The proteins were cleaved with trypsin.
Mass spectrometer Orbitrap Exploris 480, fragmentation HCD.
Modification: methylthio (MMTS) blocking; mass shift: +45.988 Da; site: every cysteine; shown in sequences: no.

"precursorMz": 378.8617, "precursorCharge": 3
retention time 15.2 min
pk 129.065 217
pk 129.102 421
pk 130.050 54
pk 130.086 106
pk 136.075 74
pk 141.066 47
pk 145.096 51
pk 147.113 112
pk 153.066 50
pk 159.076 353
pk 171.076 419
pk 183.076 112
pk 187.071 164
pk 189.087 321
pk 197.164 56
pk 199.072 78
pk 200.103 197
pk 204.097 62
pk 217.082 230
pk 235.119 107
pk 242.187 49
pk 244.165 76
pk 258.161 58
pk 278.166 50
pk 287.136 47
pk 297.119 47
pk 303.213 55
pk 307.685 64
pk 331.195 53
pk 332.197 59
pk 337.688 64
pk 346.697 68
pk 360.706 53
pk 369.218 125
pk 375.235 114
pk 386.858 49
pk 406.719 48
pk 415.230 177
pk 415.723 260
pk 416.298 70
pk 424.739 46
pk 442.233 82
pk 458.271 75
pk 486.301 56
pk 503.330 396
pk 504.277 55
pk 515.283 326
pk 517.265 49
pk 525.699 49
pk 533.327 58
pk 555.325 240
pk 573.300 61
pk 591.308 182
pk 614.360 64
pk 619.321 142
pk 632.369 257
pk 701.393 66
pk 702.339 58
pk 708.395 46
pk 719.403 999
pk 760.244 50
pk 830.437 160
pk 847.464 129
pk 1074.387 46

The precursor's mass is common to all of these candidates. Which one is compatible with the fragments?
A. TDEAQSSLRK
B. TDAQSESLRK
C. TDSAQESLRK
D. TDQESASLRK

Choose B, TDAQSESLRK. Per candidate, the matched b and y ions number 6 for A, 9 for B, 7 for C and 6 for D.

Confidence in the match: 99%
What each peak is: y6 = 719.40 | y1-H2O = 129.10 | y4 = 503.33 | int DA-CO = 159.08 | a2 = 189.09 | y7-NH3²⁺ = 415.72 | y5 = 632.37 | b2 = 217.08 | int AQ = 200.10 | y7-H2O²⁺ = 415.23 | int DA = 187.07 | y7-NH3 = 830.44 | y7 = 847.46 | y1 = 147.11 | y1-NH3 = 130.09 | b2-H2O = 199.07 | y3 = 416.30 | y6-H2O = 701.39 | y5-H2O²⁺ = 307.69 | y5-H2O = 614.36 | y4-NH3 = 486.30 | y2 = 303.21 | y9²⁺ = 517.27 | int AQS = 287.14